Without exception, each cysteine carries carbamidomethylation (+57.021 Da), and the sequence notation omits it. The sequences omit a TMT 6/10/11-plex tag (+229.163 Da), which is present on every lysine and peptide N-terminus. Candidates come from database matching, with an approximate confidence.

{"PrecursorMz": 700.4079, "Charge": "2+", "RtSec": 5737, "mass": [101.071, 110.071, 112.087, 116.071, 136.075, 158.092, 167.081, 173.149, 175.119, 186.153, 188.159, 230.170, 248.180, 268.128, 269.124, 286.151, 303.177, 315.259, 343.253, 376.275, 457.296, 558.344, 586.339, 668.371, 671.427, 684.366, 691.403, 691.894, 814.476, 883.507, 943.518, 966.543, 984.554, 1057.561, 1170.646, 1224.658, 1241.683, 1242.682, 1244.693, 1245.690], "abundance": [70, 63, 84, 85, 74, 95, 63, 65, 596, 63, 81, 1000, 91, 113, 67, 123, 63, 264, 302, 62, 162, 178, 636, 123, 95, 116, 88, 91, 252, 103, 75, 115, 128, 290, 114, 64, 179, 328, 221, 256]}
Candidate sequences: {"LNELPSTLQR": "99%"}
Calculated monoisotopic mass: 1398.8034 Da
Precursor error: -1.5 ppm
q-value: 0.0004
From protein: Numb-like protein (Numbl, O08919)
Protein positions: 327-336
Neutral mass: 1398.801 Da
Residues whose order the peaks leave open: L4-S6
Explained peaks:
101.071,imm(Q)
112.087,imm(R-NH3)
158.092,y1-NH3
175.119,y1
230.170,whole tag
286.151,y2-NH3
303.177,y2
315.259,a1
343.253,b1
457.296,b2
558.344,a3
586.339,b3
684.366,y6-NH3
691.403,parent-H2O++
691.894,parent-NH3++
814.476,y7
883.507,b6
943.518,y8
966.543,b7-H2O
984.554,b7
1057.561,y9

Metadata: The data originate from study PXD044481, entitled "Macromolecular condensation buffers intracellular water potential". Sample origin: Mus musculus. Primary mouse lung fibroblasts were adapted for two weeks to different temperatures and medium osmolarities to study proteome and phosphoproteome adaptation to changes in water potential. Ten samples (five conditions in duplicate) were TMT-labelled, pooled and fractionated. Recorded for this sample: material: primary lung fibroblasts; tmt channels: control, hypoosmotic, hyperosmotic, low temperature, high temperature (duplicates) mixed in one run. Digestion: trypsin. The spectra come from Q Exactive, and fragmentation was by HCD.